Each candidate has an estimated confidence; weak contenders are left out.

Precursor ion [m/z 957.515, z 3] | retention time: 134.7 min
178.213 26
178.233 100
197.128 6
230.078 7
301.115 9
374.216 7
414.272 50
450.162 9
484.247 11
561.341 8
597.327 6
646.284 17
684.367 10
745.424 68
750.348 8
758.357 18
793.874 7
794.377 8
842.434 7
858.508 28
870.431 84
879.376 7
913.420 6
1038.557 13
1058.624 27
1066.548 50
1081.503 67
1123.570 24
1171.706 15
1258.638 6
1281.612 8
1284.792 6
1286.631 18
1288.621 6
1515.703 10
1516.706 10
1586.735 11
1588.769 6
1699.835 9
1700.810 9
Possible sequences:
* (cam)-ILREDGEPVGYNDALITVLPSFPGIK, 0.55
* ILRE(cam)DGEPVGYNDALITVLPSFPGIK, 0.10
* ILREDGE(cam)PVGYNDALITVLPSFPGIK, 0.05
* ILRED(cam)GEPVGYNDALITVLPSFPGIK, 0.05
Localization is not certain.
Precursor neutral mass: 2869.523 Da
Peak identities (top candidate):
ion	m/z
int. PV	197.128
int. ND	230.078
int. NDA	301.115
y4	414.272
int. GYND	450.162
b8^2	484.247
y5	561.341
int. PVGYND	646.284
b5	684.367
y7	745.424
b13^2	758.357
b14^2	793.874
b14^2+i	794.377
a7	842.434
y8	858.508
b7	870.431
a9	1038.557
y10	1058.624
b9	1066.548
b10	1123.570
y11	1171.706
a11	1258.638
y12	1284.792
b11	1286.631
b13	1515.703
b13+i	1516.706
b14	1586.735
b15	1699.835

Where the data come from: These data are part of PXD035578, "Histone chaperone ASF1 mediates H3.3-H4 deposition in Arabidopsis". Source organism: Arabidopsis thaliana. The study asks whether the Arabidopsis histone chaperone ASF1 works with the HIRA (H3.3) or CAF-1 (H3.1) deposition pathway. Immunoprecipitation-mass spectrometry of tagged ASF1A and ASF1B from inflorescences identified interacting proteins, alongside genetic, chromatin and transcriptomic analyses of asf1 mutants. Sample details: strain: Col-0; method: IP-MS, 140 min gradient, Orbitrap. Proteins were cut into peptides with trypsin. Fragmentation = HCD.